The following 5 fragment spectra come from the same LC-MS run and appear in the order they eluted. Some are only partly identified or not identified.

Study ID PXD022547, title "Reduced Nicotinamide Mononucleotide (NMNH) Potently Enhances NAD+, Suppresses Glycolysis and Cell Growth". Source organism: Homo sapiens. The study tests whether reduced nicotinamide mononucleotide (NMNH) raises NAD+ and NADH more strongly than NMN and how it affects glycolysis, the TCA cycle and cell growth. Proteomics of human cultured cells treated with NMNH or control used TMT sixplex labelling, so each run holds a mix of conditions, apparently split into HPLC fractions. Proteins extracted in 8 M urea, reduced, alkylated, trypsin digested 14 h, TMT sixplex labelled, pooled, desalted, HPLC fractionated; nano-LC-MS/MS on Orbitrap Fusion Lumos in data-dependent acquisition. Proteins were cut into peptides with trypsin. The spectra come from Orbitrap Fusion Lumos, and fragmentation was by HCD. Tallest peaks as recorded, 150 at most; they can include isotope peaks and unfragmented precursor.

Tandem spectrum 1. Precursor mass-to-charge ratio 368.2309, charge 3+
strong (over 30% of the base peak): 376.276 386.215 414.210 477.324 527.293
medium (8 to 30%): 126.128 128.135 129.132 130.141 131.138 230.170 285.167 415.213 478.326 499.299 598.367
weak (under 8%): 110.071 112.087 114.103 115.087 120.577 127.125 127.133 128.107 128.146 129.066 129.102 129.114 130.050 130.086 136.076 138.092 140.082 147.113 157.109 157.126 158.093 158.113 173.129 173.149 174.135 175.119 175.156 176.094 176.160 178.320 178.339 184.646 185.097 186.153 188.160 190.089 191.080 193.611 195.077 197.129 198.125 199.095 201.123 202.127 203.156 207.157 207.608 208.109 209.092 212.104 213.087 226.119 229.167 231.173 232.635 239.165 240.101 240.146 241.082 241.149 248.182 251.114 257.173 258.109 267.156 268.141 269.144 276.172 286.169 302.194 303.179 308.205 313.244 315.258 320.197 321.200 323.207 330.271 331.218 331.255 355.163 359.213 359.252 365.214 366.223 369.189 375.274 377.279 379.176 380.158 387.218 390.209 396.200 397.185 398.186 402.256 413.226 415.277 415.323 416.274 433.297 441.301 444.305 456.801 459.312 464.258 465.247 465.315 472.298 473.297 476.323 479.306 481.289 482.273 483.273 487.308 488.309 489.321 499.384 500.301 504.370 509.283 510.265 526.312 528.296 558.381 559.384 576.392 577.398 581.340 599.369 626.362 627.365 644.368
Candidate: RQELVTK(tmt) - secure, 99%
Fragment assignments: R-NH3 immonium 112.087, tag reporter 126.128, tag reporter 127.125, tag reporter 127.133, tag reporter 128.135, R immonium 129.114, tag reporter 129.132, tag reporter 130.141, tag reporter 131.138, int VT-CO 173.129, b3-NH3++ 199.095, int VT 201.123, b3++ 207.608, whole tag 230.170, whole tag M+1 231.173, y2++ 239.165, a2 257.173, int QE 258.109, b2-H2O 267.156, b2-NH3 268.141, b2-NH3 M+1 269.144, b2 285.167, b2 M+1 286.169, y1-NH3 359.252, y1 376.276, y1 M+1 377.279, a3 386.215, a3 M+1 387.218, b3-H2O 396.200, b3-NH3 397.185, b3-NH3 M+1 398.186, b3 414.210, b3 M+1 415.213, y2-H2O 459.312, y2 477.324, y2 M+1 478.326, a4 499.299, a4 M+1 500.301, b4-H2O 509.283, b4-NH3 510.265, b4 527.293, b4 M+1 528.296, y3-H2O 558.381, y3-H2O M+1 559.384, y3 576.392, y3 M+1 577.398, a5 598.367, a5 M+1 599.369, b5 626.362, b5 M+1 627.365

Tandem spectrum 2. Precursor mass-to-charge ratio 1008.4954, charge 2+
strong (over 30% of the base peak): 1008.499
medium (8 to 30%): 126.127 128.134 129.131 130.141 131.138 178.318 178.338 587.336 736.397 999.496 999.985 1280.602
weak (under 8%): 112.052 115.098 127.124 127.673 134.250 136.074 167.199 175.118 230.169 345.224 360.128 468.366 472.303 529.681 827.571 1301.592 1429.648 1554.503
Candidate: NK(tmt)DQGTYEDYVEGLR - probable, 90%
Fragment assignments: tag reporter 126.127, tag reporter 127.124, tag reporter 128.134, tag reporter 129.131, tag reporter 130.141, tag reporter 131.138, Y immonium 136.074, y1 175.118, whole tag 230.169, y3 345.224, b2 472.303, b3 587.336, y6 736.397, precursor-H2O++ 999.496, precursor-NH3++ 999.985, precursor++ 1008.499, b9 1280.602, y11 1301.592, y12 1429.648

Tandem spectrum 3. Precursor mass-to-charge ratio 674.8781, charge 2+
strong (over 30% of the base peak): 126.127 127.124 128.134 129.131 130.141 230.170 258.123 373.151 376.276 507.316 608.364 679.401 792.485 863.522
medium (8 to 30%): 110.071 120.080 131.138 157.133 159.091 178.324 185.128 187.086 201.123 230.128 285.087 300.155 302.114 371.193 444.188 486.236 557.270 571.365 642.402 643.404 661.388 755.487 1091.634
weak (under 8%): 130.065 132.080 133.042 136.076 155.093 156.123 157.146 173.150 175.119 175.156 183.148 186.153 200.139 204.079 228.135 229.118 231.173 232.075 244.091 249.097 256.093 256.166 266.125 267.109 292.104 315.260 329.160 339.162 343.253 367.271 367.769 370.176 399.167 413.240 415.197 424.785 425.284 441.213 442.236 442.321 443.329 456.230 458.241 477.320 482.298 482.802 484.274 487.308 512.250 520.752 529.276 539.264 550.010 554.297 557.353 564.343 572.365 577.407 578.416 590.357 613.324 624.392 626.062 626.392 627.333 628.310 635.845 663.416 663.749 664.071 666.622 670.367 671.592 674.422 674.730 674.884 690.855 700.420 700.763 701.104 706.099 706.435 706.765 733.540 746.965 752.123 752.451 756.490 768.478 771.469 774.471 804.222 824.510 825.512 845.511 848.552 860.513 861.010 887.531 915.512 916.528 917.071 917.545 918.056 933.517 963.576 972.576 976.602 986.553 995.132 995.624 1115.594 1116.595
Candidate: AWDIAIATMK(tmt) - secure, 99%
Fragment assignments: tag reporter 126.127, tag reporter 127.124, tag reporter 128.134, tag reporter 129.131, tag reporter 130.141, tag reporter 131.138, int IA-CO 157.133, W immonium 159.091, int IA 185.128, int DI-CO 201.123, int DI 229.118, a2 230.128, whole tag 230.170, whole tag M+1 231.173, int AIA 256.166, b2 258.123, int DIA 300.155, int WD 302.114, b3 373.151, y1 376.276, int DIAI 413.240, int WDI 415.197, a4 458.241, b4 486.236, y2 507.316, a5 529.276, b5-H2O 539.264, b5 557.270, y3-H2O 590.357, y3 608.364, y4-H2O 661.388, y4 679.401, y5-H2O 774.471, y5 792.485, y6-H2O 845.511, y6 863.522, y7 976.602, y8 1091.634

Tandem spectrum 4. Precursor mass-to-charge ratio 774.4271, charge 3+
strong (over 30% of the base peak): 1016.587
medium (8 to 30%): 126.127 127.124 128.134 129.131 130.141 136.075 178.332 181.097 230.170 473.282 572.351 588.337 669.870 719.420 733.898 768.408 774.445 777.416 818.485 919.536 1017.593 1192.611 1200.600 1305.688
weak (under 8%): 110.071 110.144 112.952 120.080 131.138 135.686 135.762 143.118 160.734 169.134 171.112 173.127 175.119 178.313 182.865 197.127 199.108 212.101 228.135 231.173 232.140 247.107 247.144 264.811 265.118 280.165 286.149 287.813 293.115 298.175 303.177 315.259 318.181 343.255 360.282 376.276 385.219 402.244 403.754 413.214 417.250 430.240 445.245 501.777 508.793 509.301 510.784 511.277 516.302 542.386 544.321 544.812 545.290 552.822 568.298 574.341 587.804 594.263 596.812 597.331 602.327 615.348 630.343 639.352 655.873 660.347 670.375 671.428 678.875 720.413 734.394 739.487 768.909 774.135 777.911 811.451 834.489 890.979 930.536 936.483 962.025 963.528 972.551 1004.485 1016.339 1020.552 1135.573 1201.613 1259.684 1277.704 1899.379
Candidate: IK(tmt)AEYEGDGIPTVFVAVAGR - secure, 99%
Fragment assignments: F immonium 120.080, tag reporter 126.127, tag reporter 127.124, tag reporter 128.134, tag reporter 129.131, tag reporter 130.141, tag reporter 131.138, Y immonium 136.075, int GI-CO 143.118, int GI 171.112, y1 175.119, int PT-H2O 181.097, int PT 199.108, int VAG 228.135, whole tag 230.170, whole tag M+1 231.173, y2 232.140, int VF 247.144, int EY-CO 265.118, int PTV-H2O 280.165, y3-NH3 286.149, int EY 293.115, int PTV 298.175, y3 303.177, int FVA 318.181, y4-NH3 385.219, y4 402.244, int VFVA 417.250, int PTVF 445.245, y5 473.282, b7-H2O++ 501.777, y10++ 508.793, b7++ 510.784, b3 542.386, b8++ 568.298, y6 572.351, b9-H2O++ 587.804, b9++ 596.812, int PTVFVA 615.348, b4 671.428, y7 719.420, y8 818.485, b5 834.489, y9 919.536, b6 963.528, y10 1016.587, y10 M+1 1017.593, b7 1020.552, b8 1135.573, b9 1192.611, b10 1305.688

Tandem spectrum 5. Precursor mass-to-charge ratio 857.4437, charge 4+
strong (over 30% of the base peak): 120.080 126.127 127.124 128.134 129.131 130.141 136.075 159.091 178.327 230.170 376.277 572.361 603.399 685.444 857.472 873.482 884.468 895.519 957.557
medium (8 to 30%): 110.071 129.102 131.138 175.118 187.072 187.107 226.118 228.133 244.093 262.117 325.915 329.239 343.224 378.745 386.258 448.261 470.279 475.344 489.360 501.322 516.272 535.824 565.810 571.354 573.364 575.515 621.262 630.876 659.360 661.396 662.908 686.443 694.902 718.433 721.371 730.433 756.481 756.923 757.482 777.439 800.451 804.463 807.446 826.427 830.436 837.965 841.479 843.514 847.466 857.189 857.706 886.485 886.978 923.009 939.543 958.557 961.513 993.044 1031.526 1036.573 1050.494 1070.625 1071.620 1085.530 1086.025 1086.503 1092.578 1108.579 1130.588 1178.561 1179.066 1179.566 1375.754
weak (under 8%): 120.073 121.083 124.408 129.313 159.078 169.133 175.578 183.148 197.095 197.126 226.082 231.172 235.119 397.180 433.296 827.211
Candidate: (tmt)-VTAAIASNIWAAYDRN(deam)GNQAFNEDNLK(tmt) selected as M+1 - favoured, 70%; alternatively (tmt)-VTAAIASNIWAAYDRNGN(deam)QAFNEDNLK(tmt) selected as M+1 - outside chance, 15%; alternatively something else - outside chance, 15%
Fragment assignments (best match): F immonium 120.080, F immonium M+1 121.083, tag reporter 126.127, tag reporter 127.124, tag reporter 128.134, tag reporter 129.131, tag reporter 130.141, tag reporter 131.138, Y immonium 136.075, int AS 159.078, W immonium 159.091, int NE-H2O 226.082, int NI 228.133, whole tag 230.170, whole tag M+1 231.172, int NE 244.093, int FN 262.117, b1 329.239, y1 376.277, y2 489.360, b3 501.322, b4 572.361, b4 M+1 573.364, y3 603.399, b5 685.444, b5 M+1 686.443, y4 718.433, b6 756.481, b6 M+1 757.482, y5-NH3 830.436, b7 843.514, y5 847.466, precursor++++ 857.189, b8-H2O 939.543, b8 957.557, b8 M+1 958.557, y6 961.513, y17++ 1085.530, y17++ M+1 1086.025, y7 1108.579, y18++ 1178.561, y18++ M+1 1179.066, y18++ M+2 1179.566